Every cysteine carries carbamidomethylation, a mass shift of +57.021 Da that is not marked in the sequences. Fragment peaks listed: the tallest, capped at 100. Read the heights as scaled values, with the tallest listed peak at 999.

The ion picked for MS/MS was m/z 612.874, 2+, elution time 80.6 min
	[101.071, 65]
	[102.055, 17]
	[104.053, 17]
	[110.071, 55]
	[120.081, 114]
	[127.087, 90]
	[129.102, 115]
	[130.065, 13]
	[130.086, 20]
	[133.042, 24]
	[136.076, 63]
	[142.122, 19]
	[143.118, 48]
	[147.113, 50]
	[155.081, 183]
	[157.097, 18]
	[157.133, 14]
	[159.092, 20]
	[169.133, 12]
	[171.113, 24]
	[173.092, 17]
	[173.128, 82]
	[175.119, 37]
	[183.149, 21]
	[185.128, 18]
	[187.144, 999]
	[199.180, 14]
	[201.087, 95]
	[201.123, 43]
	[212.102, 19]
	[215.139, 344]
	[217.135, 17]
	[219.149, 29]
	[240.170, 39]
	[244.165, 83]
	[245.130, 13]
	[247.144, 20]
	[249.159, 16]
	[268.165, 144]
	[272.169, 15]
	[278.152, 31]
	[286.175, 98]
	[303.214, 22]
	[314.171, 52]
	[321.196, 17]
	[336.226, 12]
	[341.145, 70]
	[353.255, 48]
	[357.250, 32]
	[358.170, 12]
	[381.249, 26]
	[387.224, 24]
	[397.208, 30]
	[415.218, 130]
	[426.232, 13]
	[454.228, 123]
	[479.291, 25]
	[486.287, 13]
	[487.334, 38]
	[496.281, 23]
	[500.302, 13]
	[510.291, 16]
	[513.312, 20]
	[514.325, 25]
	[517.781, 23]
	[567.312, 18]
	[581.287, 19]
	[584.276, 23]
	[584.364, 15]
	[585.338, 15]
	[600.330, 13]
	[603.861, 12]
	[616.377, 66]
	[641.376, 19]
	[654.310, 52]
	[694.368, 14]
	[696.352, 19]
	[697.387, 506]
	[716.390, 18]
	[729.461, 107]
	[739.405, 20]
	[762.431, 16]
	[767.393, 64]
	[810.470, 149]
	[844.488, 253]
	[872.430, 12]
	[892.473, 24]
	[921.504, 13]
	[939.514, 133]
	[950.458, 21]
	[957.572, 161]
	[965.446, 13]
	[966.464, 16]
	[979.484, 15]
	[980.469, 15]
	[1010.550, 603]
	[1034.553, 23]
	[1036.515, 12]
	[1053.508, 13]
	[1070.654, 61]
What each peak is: 147.113 y_1 +K; 303.214 y_2 +R; 487.334 y_4 +AI; 616.377 y_5 +E; 729.461 y_6 +L; 844.488 y_7 +D; 957.572 y_8 +L; 479.291 y_8++; 1070.654 y_9 +L; 155.081 b_2 +GP; 268.165 b_3 +L; 381.249 b_4 +L; 496.281 b_5 +D; 129.102 y_1-H2O; 130.086 y_1-NH3; 127.087 a_2; 240.170 a_3; 353.255 a_4; 603.861 precursor-H2O++; 314.171 int(LEA); 102.055 imm E
Proposed peptides:
1. GPLLDLEAIRK, probability 90%
PTMs: none | Formula: C55H97N15O16 | Intensity explained: 24% | Order not shown by the fragments: G1-P2, A8-I9
Likely also present: TIAEIPNELPK, 2+, precursor 612.84. Ions: 215.139 b_2; 244.165 y_2; 286.175 b_3; 357.250 y_3; 415.218 b_4; 697.387 y_6; 810.470 y_7; 939.514 y_8; 1010.550 y_9

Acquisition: Digestion was done with trypsin. Acquisition: HCD on Orbitrap Exploris 480.